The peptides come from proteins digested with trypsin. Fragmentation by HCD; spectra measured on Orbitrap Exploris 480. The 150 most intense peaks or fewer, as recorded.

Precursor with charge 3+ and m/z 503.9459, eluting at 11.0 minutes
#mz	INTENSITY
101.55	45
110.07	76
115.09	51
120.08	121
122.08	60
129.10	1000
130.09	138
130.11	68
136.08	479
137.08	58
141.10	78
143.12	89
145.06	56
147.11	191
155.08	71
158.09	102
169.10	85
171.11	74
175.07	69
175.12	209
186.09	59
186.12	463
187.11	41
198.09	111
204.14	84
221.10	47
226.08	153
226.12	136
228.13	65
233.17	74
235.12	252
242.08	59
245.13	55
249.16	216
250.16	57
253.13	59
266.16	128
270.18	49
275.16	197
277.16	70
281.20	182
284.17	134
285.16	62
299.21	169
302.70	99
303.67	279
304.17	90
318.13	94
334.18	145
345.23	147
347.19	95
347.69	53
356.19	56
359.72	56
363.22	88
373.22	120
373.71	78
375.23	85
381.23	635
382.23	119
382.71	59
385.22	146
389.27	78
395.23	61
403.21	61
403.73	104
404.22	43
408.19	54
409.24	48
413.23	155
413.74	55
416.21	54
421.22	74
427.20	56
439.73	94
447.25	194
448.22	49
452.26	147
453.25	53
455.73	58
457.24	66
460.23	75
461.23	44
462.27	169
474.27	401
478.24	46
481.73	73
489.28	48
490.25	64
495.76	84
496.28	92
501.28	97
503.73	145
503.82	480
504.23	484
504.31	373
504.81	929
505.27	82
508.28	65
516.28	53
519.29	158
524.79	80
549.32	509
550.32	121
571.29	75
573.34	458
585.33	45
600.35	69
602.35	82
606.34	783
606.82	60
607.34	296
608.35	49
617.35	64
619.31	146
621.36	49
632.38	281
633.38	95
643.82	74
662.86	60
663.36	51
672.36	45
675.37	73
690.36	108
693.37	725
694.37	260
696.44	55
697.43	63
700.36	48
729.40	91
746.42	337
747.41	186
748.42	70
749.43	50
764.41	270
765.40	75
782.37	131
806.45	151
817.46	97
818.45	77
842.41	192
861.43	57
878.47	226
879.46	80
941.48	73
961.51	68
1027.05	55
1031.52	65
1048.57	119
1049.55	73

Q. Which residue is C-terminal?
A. K = lysine.

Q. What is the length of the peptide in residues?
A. Length: 15 residues.

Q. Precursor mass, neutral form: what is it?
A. The expression (m/z − 1.00728) × 3 evaluates to 1508.816 Da.

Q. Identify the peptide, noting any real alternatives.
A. GKLYGLNASGPAPHK (99%)

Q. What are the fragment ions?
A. 110.07 -> imm(H), 129.10 -> y1-H2O, 130.09 -> y1-NH3, 130.11 -> y1-H2O iso1, 136.08 -> imm(Y), 137.08 -> imm(Y) iso1, 141.10 -> b3-H2O²⁺, 143.12 -> internal GL-CO, 145.06 -> internal SG, 147.11 -> y1, 155.08 -> internal GP, 158.09 -> internal NA-CO, 169.10 -> b2-NH3, 171.11 -> internal GL, 186.09 -> internal NA, 186.12 -> b2, 226.12 -> internal GPA, 228.13 -> internal LN, 235.12 -> internal PH, 249.16 -> internal LY-CO, 250.16 -> internal LY-CO iso1, 275.16 -> y5²⁺, 277.16 -> internal LY, 281.20 -> b3-H2O, 284.17 -> y2, 299.21 -> b3, 303.67 -> y6²⁺, 334.18 -> internal LYG, 347.19 -> y7²⁺, 347.69 -> y7²⁺ iso1, 356.19 -> internal GLNA, 363.22 -> y3-H2O, 373.71 -> b7²⁺, 381.23 -> y3, 382.23 -> y3 iso1, 382.71 -> y8²⁺, 403.21 -> internal PAPH, 409.24 -> b8²⁺, 439.73 -> y9²⁺, 452.26 -> y4, 462.27 -> b4, 496.28 -> y10²⁺, 501.28 -> b5-H2O, 516.28 -> y11-NH3²⁺, 519.29 -> b5, 524.79 -> y11²⁺, 549.32 -> y5, 550.32 -> y5 iso1, 606.34 -> y6, 607.34 -> y6 iso1, 632.38 -> b6, 633.38 -> b6 iso1, 662.86 -> y13²⁺, 663.36 -> y13²⁺ iso1, 675.37 -> y7-H2O, 693.37 -> y7, 694.37 -> y7 iso1, 729.40 -> b7-NH3, 746.42 -> b7, 764.41 -> y8, 817.46 -> b8, 861.43 -> y9-NH3, 878.47 -> y9, 961.51 -> b10, 1031.52 -> y11-NH3, 1048.57 -> y11